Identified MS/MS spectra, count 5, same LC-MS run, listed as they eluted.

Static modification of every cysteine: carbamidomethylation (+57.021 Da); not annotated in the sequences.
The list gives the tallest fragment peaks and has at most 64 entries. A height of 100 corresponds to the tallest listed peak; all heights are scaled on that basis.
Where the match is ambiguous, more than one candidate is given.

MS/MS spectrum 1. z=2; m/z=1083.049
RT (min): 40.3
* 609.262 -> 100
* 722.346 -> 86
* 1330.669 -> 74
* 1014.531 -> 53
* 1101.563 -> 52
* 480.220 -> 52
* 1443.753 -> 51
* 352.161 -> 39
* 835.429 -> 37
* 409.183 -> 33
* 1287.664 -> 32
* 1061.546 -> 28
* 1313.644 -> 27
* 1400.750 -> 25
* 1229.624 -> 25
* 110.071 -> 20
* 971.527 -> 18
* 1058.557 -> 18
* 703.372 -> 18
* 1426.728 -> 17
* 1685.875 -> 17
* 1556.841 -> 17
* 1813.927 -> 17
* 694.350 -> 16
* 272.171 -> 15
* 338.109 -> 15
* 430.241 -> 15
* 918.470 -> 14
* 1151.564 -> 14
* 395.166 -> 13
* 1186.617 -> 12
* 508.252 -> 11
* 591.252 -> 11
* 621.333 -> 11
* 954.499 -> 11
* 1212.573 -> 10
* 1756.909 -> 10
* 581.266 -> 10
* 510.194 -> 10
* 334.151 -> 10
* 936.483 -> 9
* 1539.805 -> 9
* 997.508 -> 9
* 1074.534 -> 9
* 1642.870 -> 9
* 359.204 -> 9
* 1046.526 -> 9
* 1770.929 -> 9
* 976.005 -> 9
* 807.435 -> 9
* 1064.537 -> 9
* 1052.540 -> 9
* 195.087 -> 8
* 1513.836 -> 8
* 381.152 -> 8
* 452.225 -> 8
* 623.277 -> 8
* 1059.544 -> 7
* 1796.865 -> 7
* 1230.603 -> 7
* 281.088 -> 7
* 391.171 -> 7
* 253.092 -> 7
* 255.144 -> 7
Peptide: VDHGAEIITQSPGR(+0.98)SSVASPR, 0.99
Peak annotations: y2 at 272.171 | y3 at 359.204 | y4 at 430.241 | y7 at 703.372 | y10 at 1014.531 | y11 at 1101.563 | y12 at 1229.624 | y13 at 1330.669 | y14 at 1443.753 | y15 at 1556.841 | y16 at 1685.875 | y17 at 1756.909 | y18 at 1813.927 | y19^2+ at 976.005 | b3 at 352.161 | b4 at 409.183 | b5 at 480.220 | b6 at 609.262 | b7 at 722.346 | b8 at 835.429 | b9 at 936.483 | b10 at 1064.537 | b11 at 1151.564 | y2-NH3 at 255.144 | y10-NH3 at 997.508 | y13-NH3 at 1313.644 | y14-NH3 at 1426.728 | y15-NH3 at 1539.805 | b3-H2O at 334.151 | b4-H2O at 391.171 | b6-H2O at 591.252 | b9-H2O at 918.470 | b10-H2O at 1046.526 | b12-H2O at 1230.603 | a5 at 452.225 | a6 at 581.266 | a7 at 694.350 | a8 at 807.435 | precursor-NH3^2+ at 1074.534 | internal HG at 195.087 | internal DH at 253.092 | internal DHGA at 381.152 | internal HGAE at 395.166 | imm. H at 110.071

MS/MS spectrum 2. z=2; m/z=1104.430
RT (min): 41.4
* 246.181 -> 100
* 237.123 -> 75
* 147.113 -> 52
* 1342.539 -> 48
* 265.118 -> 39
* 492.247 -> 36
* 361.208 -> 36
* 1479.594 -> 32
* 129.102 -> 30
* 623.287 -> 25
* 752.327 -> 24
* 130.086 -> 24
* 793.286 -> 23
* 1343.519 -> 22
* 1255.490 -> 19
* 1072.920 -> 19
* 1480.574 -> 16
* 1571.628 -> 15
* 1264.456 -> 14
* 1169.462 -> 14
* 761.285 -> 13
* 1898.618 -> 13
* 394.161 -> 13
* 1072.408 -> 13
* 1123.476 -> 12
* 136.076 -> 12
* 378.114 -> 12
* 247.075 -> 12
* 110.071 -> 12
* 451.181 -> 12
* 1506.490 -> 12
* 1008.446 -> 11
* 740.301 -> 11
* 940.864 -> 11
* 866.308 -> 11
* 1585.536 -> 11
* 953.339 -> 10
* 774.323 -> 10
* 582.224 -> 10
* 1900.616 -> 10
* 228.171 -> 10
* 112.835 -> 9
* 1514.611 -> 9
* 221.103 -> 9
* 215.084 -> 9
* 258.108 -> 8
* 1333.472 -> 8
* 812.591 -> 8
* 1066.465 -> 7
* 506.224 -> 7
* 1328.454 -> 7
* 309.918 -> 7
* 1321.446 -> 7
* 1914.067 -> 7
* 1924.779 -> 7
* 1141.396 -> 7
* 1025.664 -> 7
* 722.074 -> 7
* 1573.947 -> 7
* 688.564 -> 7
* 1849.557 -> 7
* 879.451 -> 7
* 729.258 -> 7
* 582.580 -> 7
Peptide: TYEGMM(+15.99)HSSCQQEMMDVK, 0.90; or TYEGM(+15.99)MHSSCQQEMMDVK, 0.05
Peak annotations, assuming the first: y1 at 147.113 | y2 at 246.181 | y3 at 361.208 | y4 at 492.247 | y5 at 623.287 | y6 at 752.327 | y8 at 1008.446 | y10 at 1255.490 | y11 at 1342.539 | y12 at 1479.594 | y12^2+ at 740.301 | b2 at 265.118 | b3 at 394.161 | b4 at 451.181 | b5 at 582.224 | b6 at 729.258 | b7 at 866.308 | b8 at 953.339 | b11 at 1328.454 | b13^2+ at 793.286 | y1-H2O at 129.102 | y1-NH3 at 130.086 | y2-H2O at 228.171 | a2 at 237.123 | internal MD at 247.075 | internal QE at 258.108 | internal MMD at 378.114 | imm. H at 110.071 | imm. Y at 136.076

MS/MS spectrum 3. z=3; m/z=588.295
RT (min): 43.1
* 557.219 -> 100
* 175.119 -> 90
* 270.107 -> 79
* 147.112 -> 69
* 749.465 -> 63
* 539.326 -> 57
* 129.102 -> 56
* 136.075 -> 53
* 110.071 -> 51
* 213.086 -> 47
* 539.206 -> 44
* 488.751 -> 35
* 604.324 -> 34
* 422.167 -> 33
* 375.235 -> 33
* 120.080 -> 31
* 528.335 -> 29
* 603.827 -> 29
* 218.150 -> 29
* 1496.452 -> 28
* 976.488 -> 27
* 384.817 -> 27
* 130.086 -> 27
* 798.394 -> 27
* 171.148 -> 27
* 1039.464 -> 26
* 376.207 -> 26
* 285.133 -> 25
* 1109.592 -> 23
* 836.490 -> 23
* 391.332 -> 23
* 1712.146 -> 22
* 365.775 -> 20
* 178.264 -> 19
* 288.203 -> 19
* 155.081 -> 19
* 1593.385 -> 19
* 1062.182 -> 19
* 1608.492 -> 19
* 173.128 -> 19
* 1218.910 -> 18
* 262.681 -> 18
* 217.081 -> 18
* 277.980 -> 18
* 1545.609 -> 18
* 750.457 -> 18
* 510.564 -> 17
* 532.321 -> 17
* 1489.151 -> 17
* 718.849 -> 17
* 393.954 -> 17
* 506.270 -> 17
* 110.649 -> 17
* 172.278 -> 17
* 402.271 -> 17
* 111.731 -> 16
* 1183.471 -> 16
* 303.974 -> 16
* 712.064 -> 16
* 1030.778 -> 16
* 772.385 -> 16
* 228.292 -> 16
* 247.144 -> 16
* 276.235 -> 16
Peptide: PGDATDPN(+0.98)GTSPLHLAAK, 0.90
Peak annotations: y1 at 147.112 | y2 at 218.150 | y4 at 402.271 | y5 at 539.326 | y7 at 749.465 | y7^2+ at 375.235 | y8 at 836.490 | y11 at 1109.592 | y12^2+ at 603.827 | b2 at 155.081 | b3 at 270.107 | b6 at 557.219 | y1-H2O at 129.102 | y1-NH3 at 130.086 | b6-H2O at 539.206 | internal PLHLA at 532.321 | imm. H at 110.071 | y12^2+ isotope at 604.324

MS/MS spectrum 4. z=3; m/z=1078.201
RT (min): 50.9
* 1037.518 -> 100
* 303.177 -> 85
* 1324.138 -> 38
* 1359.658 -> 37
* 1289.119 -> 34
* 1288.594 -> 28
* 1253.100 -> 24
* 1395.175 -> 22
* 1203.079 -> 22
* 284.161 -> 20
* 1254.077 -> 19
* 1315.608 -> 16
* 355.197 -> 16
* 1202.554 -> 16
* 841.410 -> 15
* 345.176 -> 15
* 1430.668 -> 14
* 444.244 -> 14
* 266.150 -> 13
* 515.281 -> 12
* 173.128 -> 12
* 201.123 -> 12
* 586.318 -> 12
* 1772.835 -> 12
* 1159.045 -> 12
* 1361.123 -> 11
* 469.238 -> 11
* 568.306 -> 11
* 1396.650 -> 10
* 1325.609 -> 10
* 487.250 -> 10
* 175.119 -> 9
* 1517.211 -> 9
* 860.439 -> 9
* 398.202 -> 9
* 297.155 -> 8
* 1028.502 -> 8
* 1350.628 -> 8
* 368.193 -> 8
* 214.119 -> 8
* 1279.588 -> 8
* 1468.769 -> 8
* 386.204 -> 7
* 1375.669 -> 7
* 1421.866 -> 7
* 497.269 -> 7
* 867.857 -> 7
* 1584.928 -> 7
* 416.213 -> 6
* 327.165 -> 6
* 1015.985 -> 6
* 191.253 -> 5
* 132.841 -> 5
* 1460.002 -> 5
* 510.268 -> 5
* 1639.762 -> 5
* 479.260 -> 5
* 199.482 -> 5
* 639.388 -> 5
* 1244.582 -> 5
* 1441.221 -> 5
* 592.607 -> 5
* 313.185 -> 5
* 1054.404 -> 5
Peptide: VTTAAAAAATSQDPEQHLTELREPAPGTN(+0.98)QR, 0.90
Peak annotations: y1 at 175.119 | y2 at 303.177 | y8 at 841.410 | y15^2+ at 860.439 | y18^2+ at 1037.518 | y22^2+ at 1253.100 | y24^2+ at 1324.138 | y25^2+ at 1359.658 | y26^2+ at 1395.175 | b2 at 201.123 | b5 at 444.244 | b6 at 515.281 | b7 at 586.318 | y18-H2O^2+ at 1028.502 | y22-NH3^2+ at 1244.582 | b3-H2O at 284.161 | b4-H2O at 355.197 | b6-H2O at 497.269 | b7-H2O at 568.306 | a2 at 173.128 | internal AAA at 214.119 | internal PAP at 266.150 | internal APGT at 327.165 | internal TTAA at 345.176

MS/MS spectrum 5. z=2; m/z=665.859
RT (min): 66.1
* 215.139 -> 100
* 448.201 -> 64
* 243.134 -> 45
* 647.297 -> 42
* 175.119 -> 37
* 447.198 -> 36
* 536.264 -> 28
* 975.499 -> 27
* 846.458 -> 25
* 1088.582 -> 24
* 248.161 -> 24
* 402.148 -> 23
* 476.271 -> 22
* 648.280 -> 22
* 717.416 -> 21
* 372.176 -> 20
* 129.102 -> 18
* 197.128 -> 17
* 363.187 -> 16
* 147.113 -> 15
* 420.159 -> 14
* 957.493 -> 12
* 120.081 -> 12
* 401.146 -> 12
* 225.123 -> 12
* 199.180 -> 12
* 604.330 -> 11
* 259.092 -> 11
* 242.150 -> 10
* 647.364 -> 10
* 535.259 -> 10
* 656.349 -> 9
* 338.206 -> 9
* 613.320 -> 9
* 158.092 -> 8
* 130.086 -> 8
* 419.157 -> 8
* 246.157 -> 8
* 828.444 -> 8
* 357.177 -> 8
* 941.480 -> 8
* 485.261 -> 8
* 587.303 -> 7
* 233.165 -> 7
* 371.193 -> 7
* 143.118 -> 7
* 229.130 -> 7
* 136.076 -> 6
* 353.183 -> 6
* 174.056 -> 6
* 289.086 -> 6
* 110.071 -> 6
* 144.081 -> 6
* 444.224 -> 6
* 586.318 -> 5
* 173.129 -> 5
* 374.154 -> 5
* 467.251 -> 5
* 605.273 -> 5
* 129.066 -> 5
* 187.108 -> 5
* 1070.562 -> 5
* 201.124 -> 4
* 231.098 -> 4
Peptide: EILEELQLN(+0.98)TK, 0.99
Peak annotations: y1 at 147.113 | y2 at 248.161 | y3 at 363.187 | y4 at 476.271 | y5 at 604.330 | y6 at 717.416 | y7 at 846.458 | y8 at 975.499 | y9 at 1088.582 | b2 at 243.134 | b4 at 485.261 | y1-H2O at 129.102 | y1-NH3 at 130.086 | y5-H2O at 586.318 | y5-NH3 at 587.303 | y7-H2O at 828.444 | y8-H2O at 957.493 | b2-H2O at 225.123 | b3-H2O at 338.206 | b4-H2O at 467.251 | a2 at 215.139 | internal EE-CO at 231.098 | internal LQ at 242.150 | internal EE at 259.092 | internal ELQ-H2O at 353.183 | internal QLN(+0.98) at 357.177 | internal ELQ at 371.193 | internal LEE at 372.176

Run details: Organism of origin: Homo sapiens. Sample details: clinical group: histologically normal; time: adult; material: retina; extract: basic reversed-phase peptide fractionation; method: basic reversed-phase fractionation, LTQ Orbitrap Elite; fraction: 02. Protein digestion was performed with trypsin. Which fragmentation method? HCD.